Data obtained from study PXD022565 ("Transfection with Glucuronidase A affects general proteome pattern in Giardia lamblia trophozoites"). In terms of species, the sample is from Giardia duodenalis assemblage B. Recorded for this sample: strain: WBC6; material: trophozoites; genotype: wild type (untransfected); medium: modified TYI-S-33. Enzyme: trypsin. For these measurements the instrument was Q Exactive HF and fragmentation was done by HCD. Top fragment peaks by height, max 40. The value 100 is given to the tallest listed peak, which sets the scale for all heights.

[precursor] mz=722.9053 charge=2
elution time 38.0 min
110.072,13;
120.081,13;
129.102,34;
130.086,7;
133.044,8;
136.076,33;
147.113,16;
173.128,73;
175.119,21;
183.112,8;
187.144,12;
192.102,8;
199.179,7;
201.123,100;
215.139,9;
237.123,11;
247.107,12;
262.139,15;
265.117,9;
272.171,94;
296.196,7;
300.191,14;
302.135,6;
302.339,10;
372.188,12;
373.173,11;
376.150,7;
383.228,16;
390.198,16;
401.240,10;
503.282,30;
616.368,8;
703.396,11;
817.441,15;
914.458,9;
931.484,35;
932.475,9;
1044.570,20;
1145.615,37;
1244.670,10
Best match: SLVTLNNSIIQDK [high]
Molecular formula: C62H109N17O22 | Precursor error: +1.9 ppm | Share of listed intensity explained: 65% | Bonds covered: 11 of 12 | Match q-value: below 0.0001 | Observed mass: 1443.796 Da
Assigned peaks: y1-H2O = 129.102, y1-NH3 = 130.086, y1 = 147.113, a2 = 173.128, b2-H2O = 183.112, int(TL-CO) = 187.144, b2 = 201.123, int(TL) = 215.139, y2 = 262.139, b3 = 300.191, y3-H2O = 372.188, y3-NH3 = 373.173, b4-H2O = 383.228, y3 = 390.198, b4 = 401.240, y4 = 503.282, y5 = 616.368, y6 = 703.396, y7 = 817.441, y8-NH3 = 914.458, y8 = 931.484, y9 = 1044.570, y10 = 1145.615